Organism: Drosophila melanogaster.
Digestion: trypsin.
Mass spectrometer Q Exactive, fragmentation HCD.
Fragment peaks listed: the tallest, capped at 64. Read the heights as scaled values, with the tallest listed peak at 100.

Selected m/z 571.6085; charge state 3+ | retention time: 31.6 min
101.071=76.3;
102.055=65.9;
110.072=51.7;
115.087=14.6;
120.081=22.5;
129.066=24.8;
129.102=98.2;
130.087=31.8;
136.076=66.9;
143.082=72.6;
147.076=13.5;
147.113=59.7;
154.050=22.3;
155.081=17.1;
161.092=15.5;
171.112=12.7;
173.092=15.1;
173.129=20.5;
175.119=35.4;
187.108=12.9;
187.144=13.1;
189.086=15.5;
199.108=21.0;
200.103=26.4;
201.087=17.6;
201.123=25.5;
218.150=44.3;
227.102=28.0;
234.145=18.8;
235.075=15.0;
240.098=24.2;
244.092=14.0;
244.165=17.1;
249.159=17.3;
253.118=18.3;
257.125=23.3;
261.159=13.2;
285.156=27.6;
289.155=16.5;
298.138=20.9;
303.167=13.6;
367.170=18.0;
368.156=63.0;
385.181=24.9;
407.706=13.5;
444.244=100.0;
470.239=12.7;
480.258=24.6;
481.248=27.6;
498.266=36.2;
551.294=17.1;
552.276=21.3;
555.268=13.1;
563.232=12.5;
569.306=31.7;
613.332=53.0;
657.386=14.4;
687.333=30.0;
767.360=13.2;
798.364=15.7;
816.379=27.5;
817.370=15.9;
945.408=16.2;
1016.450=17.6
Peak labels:
147.113 y1 +K
218.150 y2 +A
444.244 y4 +PE
687.333 y6 +NE
816.379 y7 +E
945.408 y8 +E
1016.450 y9 +A
257.125 b2 +QQ
385.181 b3 +Q
498.266 b4 +L
569.306 b5 +A
129.102 y1-H2O
130.087 y1-NH3
201.123 y2-NH3
555.268 y5-H2O
798.364 y7-H2O
240.098 b2-NH3
367.170 b3-H2O
368.156 b3-NH3
480.258 b4-H2O
481.248 b4-NH3
551.294 b5-H2O
552.276 b5-NH3
101.071 a1
173.092 internal AE-CO
199.108 internal EP-CO
200.103 internal AQ
201.087 internal AE
227.102 internal EP
244.092 internal EN
298.138 internal PEA
102.055 immonium E
Proposed peptide: QQQLAQAEENEPEAK - 0.99
Calculated monoisotopic mass: 1711.8013 Da
Precursor mass error: +1.4 ppm
Share of listed intensity explained: 60%
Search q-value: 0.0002
Protein match: LD45152p (Sf3b2, Q9VQK7)
Position in protein: 153-167
Precursor neutral mass: 1711.804 Da
Stretches of unproven order: N10-E11, P12-E13